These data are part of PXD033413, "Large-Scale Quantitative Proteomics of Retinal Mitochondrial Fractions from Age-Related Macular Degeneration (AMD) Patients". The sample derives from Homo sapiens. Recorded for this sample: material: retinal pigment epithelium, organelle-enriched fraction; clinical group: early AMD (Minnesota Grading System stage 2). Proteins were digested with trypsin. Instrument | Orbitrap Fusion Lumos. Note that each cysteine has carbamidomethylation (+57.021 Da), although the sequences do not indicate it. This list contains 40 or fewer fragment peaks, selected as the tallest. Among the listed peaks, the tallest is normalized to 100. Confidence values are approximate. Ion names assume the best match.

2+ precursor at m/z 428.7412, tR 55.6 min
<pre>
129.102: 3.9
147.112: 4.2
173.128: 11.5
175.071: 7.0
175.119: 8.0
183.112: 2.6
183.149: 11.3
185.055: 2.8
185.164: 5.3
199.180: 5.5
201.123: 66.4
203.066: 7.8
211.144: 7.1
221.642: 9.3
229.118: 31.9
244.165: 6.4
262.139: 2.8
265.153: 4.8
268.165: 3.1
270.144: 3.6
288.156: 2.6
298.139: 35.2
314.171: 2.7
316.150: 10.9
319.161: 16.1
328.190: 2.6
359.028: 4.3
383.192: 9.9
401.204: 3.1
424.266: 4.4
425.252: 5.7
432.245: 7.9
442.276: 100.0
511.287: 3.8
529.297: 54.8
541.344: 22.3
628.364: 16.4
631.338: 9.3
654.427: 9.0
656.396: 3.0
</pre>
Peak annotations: y1 at 147.112, y2 at 262.139, y3 at 319.161, y4 at 432.245, y5 at 529.297, y5^2 at 265.153, y6 at 628.364, b2 at 229.118, b3 at 328.190, y1-H2O at 129.102, y5-H2O at 511.287, a2 at 201.123, internal PLG at 268.165, internal PLGD at 383.192
Likeliest peptide: DLVPLGDK - 0.99
Molecular formula: C38H65N9O13 | Share of listed intensity explained: 43% | Bond coverage: 6 of 7 | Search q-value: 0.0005 | Source protein: Spectrin alpha chain, erythrocytic 1 (SPTA1, P02549) | Residues: 1231-1238 | Taxon: Homo sapiens | Observed mass: 855.468 Da | Stretches of unproven order: D1-L2